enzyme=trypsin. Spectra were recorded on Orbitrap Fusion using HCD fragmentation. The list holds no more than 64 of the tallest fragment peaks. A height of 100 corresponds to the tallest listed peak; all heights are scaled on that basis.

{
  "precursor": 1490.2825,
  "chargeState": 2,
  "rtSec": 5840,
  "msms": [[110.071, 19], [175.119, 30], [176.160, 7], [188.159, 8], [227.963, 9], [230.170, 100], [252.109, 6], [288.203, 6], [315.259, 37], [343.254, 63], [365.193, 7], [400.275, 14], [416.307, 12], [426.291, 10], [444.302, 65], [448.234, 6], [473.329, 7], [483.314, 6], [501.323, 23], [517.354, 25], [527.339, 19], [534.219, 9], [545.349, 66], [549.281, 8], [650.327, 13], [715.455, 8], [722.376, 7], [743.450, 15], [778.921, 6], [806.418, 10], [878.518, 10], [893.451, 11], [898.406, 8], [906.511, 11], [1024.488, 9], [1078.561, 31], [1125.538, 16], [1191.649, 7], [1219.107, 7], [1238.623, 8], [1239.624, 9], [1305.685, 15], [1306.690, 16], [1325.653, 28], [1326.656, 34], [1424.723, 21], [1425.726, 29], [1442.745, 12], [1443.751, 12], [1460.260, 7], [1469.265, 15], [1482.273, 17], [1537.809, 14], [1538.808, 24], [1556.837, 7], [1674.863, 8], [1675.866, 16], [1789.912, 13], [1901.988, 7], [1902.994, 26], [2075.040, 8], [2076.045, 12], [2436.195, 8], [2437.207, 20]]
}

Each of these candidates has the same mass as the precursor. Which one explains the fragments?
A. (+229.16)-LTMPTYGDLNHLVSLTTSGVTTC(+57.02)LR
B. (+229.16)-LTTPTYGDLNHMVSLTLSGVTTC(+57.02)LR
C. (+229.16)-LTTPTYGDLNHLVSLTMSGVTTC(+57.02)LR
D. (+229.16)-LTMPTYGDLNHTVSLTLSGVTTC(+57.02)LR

Candidate C. Ion matches (b and y): 9 for A, 19 for B, 24 for C and 9 for D.

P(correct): 0.99
Identified fragments: 175.119 -> y_1, 288.203 -> y_2, 448.234 -> y_3, 549.281 -> y_4, 650.327 -> y_5, 806.418 -> y_7, 893.451 -> y_8, 1024.488 -> y_9, 1125.538 -> y_10, 1238.623 -> y_11, 1325.653 -> y_12, 1424.723 -> y_13, 1537.809 -> y_14, 1674.863 -> y_15, 1901.988 -> y_17, 343.254 -> b_1, 444.302 -> b_2, 545.349 -> b_3, 743.450 -> b_5, 906.511 -> b_6, 1078.561 -> b_8, 1191.649 -> b_9, 1305.685 -> b_10, 1442.745 -> b_11, 426.291 -> b_2-H2O, 527.339 -> b_3-H2O, 1425.726 -> b_11-NH3, 1538.808 -> b_12-NH3, 315.259 -> a_1, 416.307 -> a_2, 517.354 -> a_3, 715.455 -> a_5, 878.518 -> a_6, 252.109 -> NH internal, 365.193 -> LNH internal, 534.219 -> PTYGD internal, 110.071 -> imm(H), 230.170 -> whole tag, 1239.624 -> y_11 13C, 1306.690 -> b_10 13C, 1326.656 -> y_12 13C, 1443.751 -> b_11 13C